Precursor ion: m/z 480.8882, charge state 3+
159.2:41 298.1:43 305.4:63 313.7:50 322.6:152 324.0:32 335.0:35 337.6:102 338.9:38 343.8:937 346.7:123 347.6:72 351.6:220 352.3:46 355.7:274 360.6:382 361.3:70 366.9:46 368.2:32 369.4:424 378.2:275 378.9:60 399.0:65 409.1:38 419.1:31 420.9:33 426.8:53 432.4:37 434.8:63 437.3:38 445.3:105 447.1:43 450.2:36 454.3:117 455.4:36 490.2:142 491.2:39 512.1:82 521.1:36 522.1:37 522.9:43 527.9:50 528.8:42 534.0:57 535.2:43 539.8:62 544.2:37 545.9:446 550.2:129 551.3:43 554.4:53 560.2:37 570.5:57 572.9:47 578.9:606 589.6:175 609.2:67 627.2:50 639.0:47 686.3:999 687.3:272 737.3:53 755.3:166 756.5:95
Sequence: DWHSTQPVREGE
Reliability: 99%
PTMs: none | Molecular formula: C61H89N19O22 | Theoretical neutral mass: 1439.6430 Da | Error: -0.1 ppm | Intensity explained: 42% | Cleavages seen: 3 of 11 | Protein's organism: Schizosaccharomyces pombe | Precursor neutral mass: 1439.643 Da
Annotation:
490.2,y4
686.3,y6
343.8,y6^2
627.2,b5
755.3,b6
378.2,b6^2
369.4,b6-H2O^2
159.2,imm W
491.2,y4 M+1
687.3,y6 M+1
756.5,b6 M+1

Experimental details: Derived from Schizosaccharomyces pombe OY26. The sample: strain: oy26; material: whole cell lysate; extract: in-gel digest with AspN. The sample was digested using Asp-N. MS/MS on LTQ Orbitrap Elite, fragmentation by CID. Fragment m/z values are accurate only to about 0.5.